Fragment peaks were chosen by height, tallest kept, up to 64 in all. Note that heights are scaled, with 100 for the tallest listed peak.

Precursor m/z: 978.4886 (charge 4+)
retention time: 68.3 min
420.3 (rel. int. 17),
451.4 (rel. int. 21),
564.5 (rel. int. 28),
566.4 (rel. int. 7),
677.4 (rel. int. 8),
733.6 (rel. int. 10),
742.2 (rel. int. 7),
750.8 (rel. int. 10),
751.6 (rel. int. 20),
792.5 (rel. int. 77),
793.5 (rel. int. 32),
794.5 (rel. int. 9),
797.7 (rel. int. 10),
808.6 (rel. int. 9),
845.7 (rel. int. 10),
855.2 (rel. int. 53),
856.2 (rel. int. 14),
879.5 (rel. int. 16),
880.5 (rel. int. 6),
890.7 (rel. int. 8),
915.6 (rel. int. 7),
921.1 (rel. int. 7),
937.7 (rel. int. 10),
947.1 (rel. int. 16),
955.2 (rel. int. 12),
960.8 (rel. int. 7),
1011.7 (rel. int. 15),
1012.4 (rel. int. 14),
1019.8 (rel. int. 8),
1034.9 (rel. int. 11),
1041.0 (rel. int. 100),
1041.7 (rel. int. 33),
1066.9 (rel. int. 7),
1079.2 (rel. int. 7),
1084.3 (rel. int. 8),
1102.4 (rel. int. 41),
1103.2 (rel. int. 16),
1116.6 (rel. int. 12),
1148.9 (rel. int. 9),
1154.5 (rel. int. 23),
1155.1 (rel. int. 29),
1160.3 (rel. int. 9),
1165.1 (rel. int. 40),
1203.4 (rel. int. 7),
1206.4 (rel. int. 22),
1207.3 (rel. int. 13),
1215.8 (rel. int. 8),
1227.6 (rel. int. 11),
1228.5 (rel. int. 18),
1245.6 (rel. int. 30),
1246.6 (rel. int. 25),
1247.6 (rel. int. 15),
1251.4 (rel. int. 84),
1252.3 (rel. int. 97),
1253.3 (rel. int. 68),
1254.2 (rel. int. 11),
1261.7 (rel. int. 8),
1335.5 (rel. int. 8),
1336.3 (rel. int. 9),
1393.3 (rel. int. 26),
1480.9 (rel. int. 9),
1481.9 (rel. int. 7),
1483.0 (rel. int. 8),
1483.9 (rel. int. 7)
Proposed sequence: [+304.2071]-N[+0.9840]GSLDSPGK[+304.2071]QDAEEEEDEEDEK[+304.2071]DK[+304.2071]
Confidence: 95%
PTMs: a TMTpro tag on the N-terminus, deamidation on N1, a TMTpro tag on K9, a TMTpro tag on K22 and a TMTpro tag on K24
Bonds covered: 16 of 23
Observed mass: 3909.925 Da
Residues the ladder does not order: G2-L4, P7-K9, D20-K22
Fragment ions:
420.3 (rel. int. 17) <b1>,
451.4 (rel. int. 21) <y1>,
564.5 (rel. int. 28) <y4^2 or b3>,
566.4 (rel. int. 7) <y2>,
677.4 (rel. int. 8) <b4>,
733.6 (rel. int. 10) <b9^2>,
742.2 (rel. int. 7) <?>,
750.8 (rel. int. 10) <?>,
751.6 (rel. int. 20) <?>,
792.5 (rel. int. 77) <b5>,
793.5 (rel. int. 32) <b5+i>,
794.5 (rel. int. 9) <?>,
797.7 (rel. int. 10) <b10^2>,
808.6 (rel. int. 9) <y8^2>,
845.7 (rel. int. 10) <?>,
855.2 (rel. int. 53) <b11^2>,
856.2 (rel. int. 14) <?>,
879.5 (rel. int. 16) <b6>,
880.5 (rel. int. 6) <b6+i>,
890.7 (rel. int. 8) <b12^2>,
915.6 (rel. int. 7) <?>,
921.1 (rel. int. 7) <?>,
937.7 (rel. int. 10) <y10^2>,
947.1 (rel. int. 16) <?>,
955.2 (rel. int. 12) <b13^2>,
960.8 (rel. int. 7) <?>,
1011.7 (rel. int. 15) <y18^3>,
1012.4 (rel. int. 14) <?>,
1019.8 (rel. int. 8) <b14^2>,
1034.9 (rel. int. 11) <?>,
1041.0 (rel. int. 100) <y19^3>,
1041.7 (rel. int. 33) <?>,
1066.9 (rel. int. 7) <y12^2>,
1079.2 (rel. int. 7) <y20^3>,
1084.3 (rel. int. 8) <b15^2>,
1102.4 (rel. int. 41) <y13^2>,
1103.2 (rel. int. 16) <?>,
1116.6 (rel. int. 12) <?>,
1148.9 (rel. int. 9) <b16^2>,
1154.5 (rel. int. 23) <b23^3>,
1155.1 (rel. int. 29) <?>,
1160.3 (rel. int. 9) <?>,
1165.1 (rel. int. 40) <?>,
1203.4 (rel. int. 7) <?>,
1206.4 (rel. int. 22) <b17^2>,
1207.3 (rel. int. 13) <?>,
1215.8 (rel. int. 8) <?>,
1227.6 (rel. int. 11) <?>,
1228.5 (rel. int. 18) <?>,
1245.6 (rel. int. 30) <?>,
1246.6 (rel. int. 25) <?>,
1247.6 (rel. int. 15) <?>,
1251.4 (rel. int. 84) <?>,
1252.3 (rel. int. 97) <?>,
1253.3 (rel. int. 68) <?>,
1254.2 (rel. int. 11) <?>,
1261.7 (rel. int. 8) <b18-H2O^2>,
1335.5 (rel. int. 8) <b19^2>,
1336.3 (rel. int. 9) <?>,
1393.3 (rel. int. 26) <?>,
1480.9 (rel. int. 9) <?>,
1481.9 (rel. int. 7) <?>,
1483.0 (rel. int. 8) <?>,
1483.9 (rel. int. 7) <?>

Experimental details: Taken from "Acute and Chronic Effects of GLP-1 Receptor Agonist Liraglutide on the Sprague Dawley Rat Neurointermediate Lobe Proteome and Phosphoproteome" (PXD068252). The sample is from Rattus norvegicus. Digestion protease: trypsin. Note that the data were acquired on Orbitrap Fusion Lumos with CID fragmentation. Expect fragment mass errors of up to 0.5 m/z.